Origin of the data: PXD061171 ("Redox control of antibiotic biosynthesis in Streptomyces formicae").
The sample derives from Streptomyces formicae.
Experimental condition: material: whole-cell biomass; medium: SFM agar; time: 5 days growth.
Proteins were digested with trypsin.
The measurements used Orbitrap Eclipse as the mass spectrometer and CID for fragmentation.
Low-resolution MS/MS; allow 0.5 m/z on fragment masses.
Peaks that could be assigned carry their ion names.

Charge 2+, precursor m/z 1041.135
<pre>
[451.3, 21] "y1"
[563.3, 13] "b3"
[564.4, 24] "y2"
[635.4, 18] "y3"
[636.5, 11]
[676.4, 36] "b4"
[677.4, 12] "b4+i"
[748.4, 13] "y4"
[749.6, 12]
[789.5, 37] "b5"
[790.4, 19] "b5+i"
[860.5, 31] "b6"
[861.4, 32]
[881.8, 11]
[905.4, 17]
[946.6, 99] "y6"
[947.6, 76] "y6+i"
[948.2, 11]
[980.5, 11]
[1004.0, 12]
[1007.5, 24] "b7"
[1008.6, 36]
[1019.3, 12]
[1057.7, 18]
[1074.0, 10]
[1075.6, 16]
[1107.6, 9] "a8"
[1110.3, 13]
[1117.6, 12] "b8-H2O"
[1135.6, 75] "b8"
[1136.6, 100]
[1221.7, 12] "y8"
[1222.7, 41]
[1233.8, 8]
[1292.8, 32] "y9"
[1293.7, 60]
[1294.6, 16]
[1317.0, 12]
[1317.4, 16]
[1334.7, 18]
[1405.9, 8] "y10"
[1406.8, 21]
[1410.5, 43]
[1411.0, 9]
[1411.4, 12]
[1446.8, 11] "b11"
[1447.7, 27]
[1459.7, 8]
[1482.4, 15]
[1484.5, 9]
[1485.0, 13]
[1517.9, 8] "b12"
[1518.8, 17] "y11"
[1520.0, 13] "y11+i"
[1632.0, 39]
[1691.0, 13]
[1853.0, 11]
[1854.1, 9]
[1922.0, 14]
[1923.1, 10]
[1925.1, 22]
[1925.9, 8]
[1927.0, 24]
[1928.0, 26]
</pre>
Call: (+304.21)-SGNLLAFQPTLALK(+304.21)
Confidence: near certain, 99%
Other contenders: none
PTMs: a TMTpro tag on the N-terminus and a TMTpro tag on K14
Elemental formula: C84[13C]14H163N19[15N]4O25
Share of listed intensity explained: 43%
Backbone bonds with an ion: 10 of 13
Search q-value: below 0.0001
From protein: Ser/Arg-related nuclear matrix protein (KY5_5523c, A0A291QFR1)